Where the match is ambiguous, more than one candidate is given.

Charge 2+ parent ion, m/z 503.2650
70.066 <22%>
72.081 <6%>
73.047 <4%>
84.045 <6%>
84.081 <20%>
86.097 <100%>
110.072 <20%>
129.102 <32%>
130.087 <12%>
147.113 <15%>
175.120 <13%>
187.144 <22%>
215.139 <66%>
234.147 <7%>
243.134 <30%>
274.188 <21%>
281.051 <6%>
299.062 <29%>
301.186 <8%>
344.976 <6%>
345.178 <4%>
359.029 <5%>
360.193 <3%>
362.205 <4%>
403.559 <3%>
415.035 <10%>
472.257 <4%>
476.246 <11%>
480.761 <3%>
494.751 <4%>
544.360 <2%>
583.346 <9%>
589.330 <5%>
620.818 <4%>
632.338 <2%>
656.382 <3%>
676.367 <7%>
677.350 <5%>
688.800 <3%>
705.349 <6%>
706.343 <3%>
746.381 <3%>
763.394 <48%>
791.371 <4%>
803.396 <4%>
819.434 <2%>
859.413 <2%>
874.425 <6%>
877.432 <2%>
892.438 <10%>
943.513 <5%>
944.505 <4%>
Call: LESSLNQSK [confident]
Modifications: none | Bond coverage: 8 of 8 | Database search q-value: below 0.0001 | From protein: Chromosome-associated kinesin KIF4 (Kif4, P33174) | Measured neutral mass: 1004.515 Da
Ion assignments: 86.097 [L/I immonium]; 215.139 [a2]; 763.394 [y7]; 129.102 [y1-H2O]; 243.134 [b2]; 84.081 [K-NH3 immonium]; 147.113 [y1]; 130.087 [y1-NH3]; 476.246 [y4]; 892.438 [y8]; 676.367 [y6]; 234.147 [y2]; 84.045 [E-H2O immonium]; 874.425 [y8-H2O]; 589.330 [y5]; 345.178 [y3-NH3]; 494.751 [precursor-NH3^2+]; 362.205 [y3]; 859.413 [b8]

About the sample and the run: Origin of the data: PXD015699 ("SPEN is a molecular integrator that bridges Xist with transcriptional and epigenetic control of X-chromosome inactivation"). This one is from Mus musculus. Sample conditions: material: nuclear extract; extract: GFP-trap immunoprecipitate. Protease used: trypsin. The fragmentation method was HCD, and the measurements were made on Q Exactive HF-X.